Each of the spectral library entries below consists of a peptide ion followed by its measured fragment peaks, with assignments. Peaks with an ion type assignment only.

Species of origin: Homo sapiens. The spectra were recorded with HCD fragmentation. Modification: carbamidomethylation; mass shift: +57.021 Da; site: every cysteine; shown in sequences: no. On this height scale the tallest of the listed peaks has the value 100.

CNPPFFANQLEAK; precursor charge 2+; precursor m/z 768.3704
120.08 3 (F immonium)
129.10 7 (y1-H2O)
130.09 3 (y1-NH3)
133.04 7 (a1)
147.11 10 (y1)
201.12 5 (y2-NH3)
218.15 12 (y2)
258.06 9 (b2-NH3)
275.08 23 (b2)
342.18 4 (int. PPF)
347.19 3 (y3)
355.11 3 (b3-NH3)
372.13 4 (b3)
582.81 9 (y10++)
631.33 100 (y11++)
773.42 6 (y7)
920.49 9 (y8)
1067.54 4 (y9)
1164.61 17 (y10)
1261.66 20 (y11)
Certainty: near certain, 99%

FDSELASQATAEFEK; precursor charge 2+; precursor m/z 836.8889
102.06 19 (E immonium)
120.08 100 (F immonium)
129.10 51 (y1-H2O)
130.09 12 (y1-NH3)
147.11 27 (y1)
173.09 13 (int. AT)
217.08 34 (int. SE)
235.11 19 (a2)
263.10 41 (b2)
312.16 13 (int. SEL-H2O)
330.17 22 (int. SEL)
350.13 20 (b3)
423.23 22 (y3)
445.20 15 (int. DSEL)
461.16 19 (b4-H2O)
479.18 15 (b4)
552.27 18 (y4)
623.31 15 (y5)
662.33 34 (y12++)
724.35 23 (y6)
795.39 25 (y7)
923.44 13 (y8)
1010.48 55 (y9)
1081.52 64 (y10)
1194.60 22 (y11)
Certainty: near certain, 99%

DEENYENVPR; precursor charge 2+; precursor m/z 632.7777
136.08 17 (Y immonium)
175.12 23 (y1)
217.08 54 (a2)
226.08 10 (int. EN-H2O)
227.07 6 (b2-H2O)
244.09 7 (int. EN)
245.08 41 (b2)
254.16 5 (y2-H2O)
255.15 21 (y2-NH3)
272.17 100 (y2)
356.11 5 (b3-H2O)
371.24 17 (y3)
374.12 6 (b3)
407.16 4 (int. ENY)
468.26 9 (y4-NH3)
485.28 55 (y4)
488.16 4 (b4)
596.32 10 (y5-H2O)
614.33 61 (y5)
651.23 5 (b5)
777.39 43 (y6)
874.41 10 (y7-NH3)
891.43 33 (y7)
1002.47 5 (y8-H2O)
1003.45 9 (y8-NH3)
1020.48 21 (y8)
Certainty: near certain, 99%

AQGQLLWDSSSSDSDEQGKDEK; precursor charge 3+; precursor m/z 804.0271
183.08 32 (b2-NH3)
186.09 16 (int. QG)
200.10 54 (b2)
257.12 10 (b3)
258.14 10 (y2-H2O)
276.16 10 (y2)
299.17 13 (int. GQL)
300.17 9 (int. LW)
318.09 6 (int. DSD)
368.16 10 (b4-NH3)
385.18 8 (b4)
498.27 10 (b5)
576.29 9 (y5)
611.35 11 (b6)
706.29 9 (y13++)
749.80 11 (y14++)
807.32 31 (y15++)
900.36 100 (y16++)
956.90 61 (y17++)
1013.45 36 (y18++)
1035.45 13 (y9)
1105.99 86 (y20++)
1237.52 11 (y11)
1324.55 11 (y12)
Certainty: near certain, 99%

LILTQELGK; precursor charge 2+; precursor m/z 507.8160
129.10 3 (y1-H2O)
147.11 3 (y1)
186.13 2 (y2-H2O)
187.15 3 (int. LT-CO)
199.18 100 (a2)
204.14 8 (y2)
215.14 3 (int. LT)
227.18 34 (b2)
230.11 4 (int. TQ)
258.11 5 (int. QE)
317.22 14 (y3)
325.19 3 (int. LTQ-H2O)
343.20 3 (int. LTQ)
359.16 8 (int. TQE)
371.19 3 (int. QEL)
385.73 2 (y7-H2O++)
428.26 3 (y4-H2O)
442.27 2 (y8-H2O++)
446.26 9 (y4)
472.24 16 (int. LTQE)
556.31 3 (y5-H2O)
557.30 6 (y5-NH3)
574.32 10 (y5)
657.36 2 (y6-H2O)
675.37 38 (y6)
770.45 9 (y7-H2O)
788.46 99 (y7)
901.54 9 (y8)
Certainty: near certain, 99%

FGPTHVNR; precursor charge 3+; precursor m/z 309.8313
110.07 10 (H immonium)
120.08 100 (F immonium)
127.09 12 (int. GP-CO)
155.08 6 (int. GP)
171.11 5 (int. PT-CO)
175.12 9 (y1)
177.10 8 (a2)
199.11 2 (int. PT)
205.10 6 (b2)
237.13 2 (int. HV)
239.11 2 (int. TH)
241.80 2 (y6+++)
263.15 28 (y4++)
272.14 4 (y2-NH3)
289.16 11 (y2)
304.67 6 (y5-H2O++)
313.67 7 (y5++)
362.20 5 (y6++)
381.70 4 (y7-H2O++)
388.23 30 (y3)
390.71 15 (y7++)
525.29 31 (y4)
626.34 22 (y5)
Certainty: near certain, 99%